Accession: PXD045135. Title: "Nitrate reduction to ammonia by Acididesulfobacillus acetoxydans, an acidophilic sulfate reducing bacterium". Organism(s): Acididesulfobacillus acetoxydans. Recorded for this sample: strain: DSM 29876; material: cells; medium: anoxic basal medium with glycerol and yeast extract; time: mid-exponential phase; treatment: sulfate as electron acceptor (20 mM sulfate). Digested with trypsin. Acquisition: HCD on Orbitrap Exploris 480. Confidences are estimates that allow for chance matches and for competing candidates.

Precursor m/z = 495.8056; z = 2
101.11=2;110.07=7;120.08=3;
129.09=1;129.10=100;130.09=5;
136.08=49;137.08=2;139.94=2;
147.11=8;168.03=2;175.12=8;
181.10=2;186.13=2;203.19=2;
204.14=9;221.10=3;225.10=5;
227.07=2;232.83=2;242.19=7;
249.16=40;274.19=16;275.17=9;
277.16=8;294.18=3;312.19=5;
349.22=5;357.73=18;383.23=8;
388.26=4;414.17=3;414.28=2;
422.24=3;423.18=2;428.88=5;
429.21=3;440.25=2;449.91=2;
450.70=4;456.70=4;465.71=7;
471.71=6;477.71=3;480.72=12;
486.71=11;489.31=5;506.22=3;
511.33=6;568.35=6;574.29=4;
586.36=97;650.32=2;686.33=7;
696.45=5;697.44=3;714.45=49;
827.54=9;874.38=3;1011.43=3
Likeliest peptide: YLKPTLAGK - 99%
Modifications: none | Formula: C47H79N11O12 | Theoretical neutral mass: 989.5910 Da | Precursor error: +5.7 ppm | Matched intensity: 73% | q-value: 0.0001 | Source protein: Acyl-CoA dehydrogenase (DEACI_0560, A0A8S0W842) | Taxon: Acididesulfobacillus acetoxydans | Observed mass: 989.597 Da | Order not fixed by the main ion series: L6-A7
Peak assignments: y1+ 147.11, y2+ 204.14, y4+ 388.26, y5+ 489.31, y6+ 586.36, y7+ 714.45, y7++ 357.73, y8+ 827.54, b2+ 277.16, y1-H2O+ 129.10, y1-NH3+ 130.09, y2-H2O+ 186.13, y6-H2O+ 568.35, y7-H2O+ 696.45, y7-NH3++ 349.22, a2+ 249.16, int. LK 242.19, int. PTL-H2O 294.18, int. PTL 312.19, int. PTLA 383.23, int. PTLAG 440.25, immonium K 101.11, immonium Y 136.08, immonium Y isotope 137.08